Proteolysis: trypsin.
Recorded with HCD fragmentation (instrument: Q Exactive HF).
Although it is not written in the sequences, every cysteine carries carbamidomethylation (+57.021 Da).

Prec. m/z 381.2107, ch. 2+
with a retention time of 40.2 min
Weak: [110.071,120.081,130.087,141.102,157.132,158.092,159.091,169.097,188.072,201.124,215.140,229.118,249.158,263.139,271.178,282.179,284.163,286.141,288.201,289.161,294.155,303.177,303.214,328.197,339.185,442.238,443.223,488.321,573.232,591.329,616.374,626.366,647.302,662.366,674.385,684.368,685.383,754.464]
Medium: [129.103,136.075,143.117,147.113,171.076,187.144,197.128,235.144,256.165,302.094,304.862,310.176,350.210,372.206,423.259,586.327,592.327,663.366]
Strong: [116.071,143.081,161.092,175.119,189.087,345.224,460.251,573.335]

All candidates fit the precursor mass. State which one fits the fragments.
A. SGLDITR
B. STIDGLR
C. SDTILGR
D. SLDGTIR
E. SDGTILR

Which one? B, STIDGLR. Ion matches (b and y): 2 for A, 7 for B, 3 for C, 4 for D and 3 for E.

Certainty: secure, 99%
Peaks accounted for:
* 175.12 = y1 +R
* 288.20 = y2 +L
* 345.22 = y3 +G
* 460.25 = y4 +D
* 573.34 = y5 +I
* 674.39 = y6 +T
* 189.09 = b2 +ST
* 158.09 = y1-NH3
* 271.18 = y2-NH3
* 328.20 = y3-NH3
* 442.24 = y4-H2O
* 443.22 = y4-NH3
* 171.08 = b2-H2O
* 284.16 = b3-H2O
* 161.09 = a2
* 372.21 = precursor-H2O++
* 187.14 = TI-CO internal
* 197.13 = TI-H2O internal
* 201.12 = ID-CO internal
* 215.14 = TI internal
* 229.12 = ID internal
* 286.14 = IDG internal